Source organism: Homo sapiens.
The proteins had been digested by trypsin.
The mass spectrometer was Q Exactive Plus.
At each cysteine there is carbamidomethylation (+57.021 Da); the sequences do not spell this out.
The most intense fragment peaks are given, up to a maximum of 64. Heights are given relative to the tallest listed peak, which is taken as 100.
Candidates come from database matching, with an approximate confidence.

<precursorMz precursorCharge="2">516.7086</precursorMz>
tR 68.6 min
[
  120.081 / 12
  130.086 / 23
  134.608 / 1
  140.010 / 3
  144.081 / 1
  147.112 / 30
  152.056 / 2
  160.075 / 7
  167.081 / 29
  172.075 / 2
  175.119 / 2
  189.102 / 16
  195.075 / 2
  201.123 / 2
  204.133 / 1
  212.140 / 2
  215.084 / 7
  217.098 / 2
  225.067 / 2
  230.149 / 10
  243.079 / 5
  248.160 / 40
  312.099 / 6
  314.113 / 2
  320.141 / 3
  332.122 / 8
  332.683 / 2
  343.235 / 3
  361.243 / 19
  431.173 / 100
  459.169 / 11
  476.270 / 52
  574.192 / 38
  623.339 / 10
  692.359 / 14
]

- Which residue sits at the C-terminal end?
  Lysine (K)

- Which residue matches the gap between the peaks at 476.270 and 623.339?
  Here the gap is 147.069, a match for phenylalanine (F) with its residue mass of 147.068.

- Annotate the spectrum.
  120.081 → imm. F
130.086 → y1-NH3+
147.112 → y1+
215.084 → a2+
225.067 → b2-H2O+
230.149 → y2-H2O+
243.079 → b2+
248.160 → y2+
312.099 → b3-H3PO4+
343.235 → y3-H2O+
361.243 → y3+
459.169 → b4-H3PO4+
476.270 → y4+
574.192 → b5-H3PO4+
623.339 → y5+
692.359 → y6-H3PO4+

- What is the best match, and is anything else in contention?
    (pyro)-QMS(ph)FDLTK (almost certain)

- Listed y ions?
  y1, y2, y3, y4 and y5.

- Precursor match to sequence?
  Error -0.8 ppm vs. calculated m/z 516.7090.

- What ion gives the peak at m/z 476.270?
  For m/z 476.270, the assignment is y4+: the last 4 residues (DLTK), charge 1+.